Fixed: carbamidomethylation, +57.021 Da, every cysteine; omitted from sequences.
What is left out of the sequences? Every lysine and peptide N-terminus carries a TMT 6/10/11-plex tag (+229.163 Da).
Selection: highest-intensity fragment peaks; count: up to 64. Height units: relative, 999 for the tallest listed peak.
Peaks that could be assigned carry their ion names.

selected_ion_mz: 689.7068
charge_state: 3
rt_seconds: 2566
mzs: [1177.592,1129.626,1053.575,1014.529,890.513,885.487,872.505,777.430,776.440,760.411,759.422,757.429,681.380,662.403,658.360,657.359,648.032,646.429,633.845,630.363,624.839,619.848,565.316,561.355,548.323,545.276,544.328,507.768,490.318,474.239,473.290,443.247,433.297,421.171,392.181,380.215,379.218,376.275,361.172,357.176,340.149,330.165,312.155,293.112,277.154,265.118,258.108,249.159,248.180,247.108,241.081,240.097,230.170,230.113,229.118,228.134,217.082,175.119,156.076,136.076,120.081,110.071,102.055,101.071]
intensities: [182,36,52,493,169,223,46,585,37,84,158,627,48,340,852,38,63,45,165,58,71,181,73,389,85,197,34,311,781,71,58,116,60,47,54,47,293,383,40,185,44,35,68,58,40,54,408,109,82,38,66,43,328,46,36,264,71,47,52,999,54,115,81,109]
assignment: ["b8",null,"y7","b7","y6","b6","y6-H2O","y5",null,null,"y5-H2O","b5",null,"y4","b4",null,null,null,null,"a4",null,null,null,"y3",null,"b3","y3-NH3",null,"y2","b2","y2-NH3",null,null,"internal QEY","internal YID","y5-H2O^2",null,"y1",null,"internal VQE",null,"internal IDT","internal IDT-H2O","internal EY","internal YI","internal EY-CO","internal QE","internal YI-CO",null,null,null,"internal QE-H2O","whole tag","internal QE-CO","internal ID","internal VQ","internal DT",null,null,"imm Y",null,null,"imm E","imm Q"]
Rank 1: EDAIVQEYIDTANK, probability 99%
Formula: C85[13C]8H149N19[15N]2O31
Error: +2.3 ppm
Cleavages seen: 12 of 13
From protein: C4-dicarboxylate ABC transporter substrate-binding protein (DQK91_02430, A0A6P1ZLW4)
Position in protein: 342-355
Order not shown by the fragments: E1-D2

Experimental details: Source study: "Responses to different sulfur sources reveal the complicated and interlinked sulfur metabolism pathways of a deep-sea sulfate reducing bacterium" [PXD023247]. The sample under study is from Oceanidesulfovibrio marinus. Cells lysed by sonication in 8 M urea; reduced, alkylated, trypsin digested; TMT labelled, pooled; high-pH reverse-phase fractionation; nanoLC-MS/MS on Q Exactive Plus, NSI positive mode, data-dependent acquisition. Recorded for this sample: run type: fraction series; strain: CS1; material: cells. Proteins were cut into peptides with trypsin. Spectra were recorded on Q Exactive Plus using HCD fragmentation.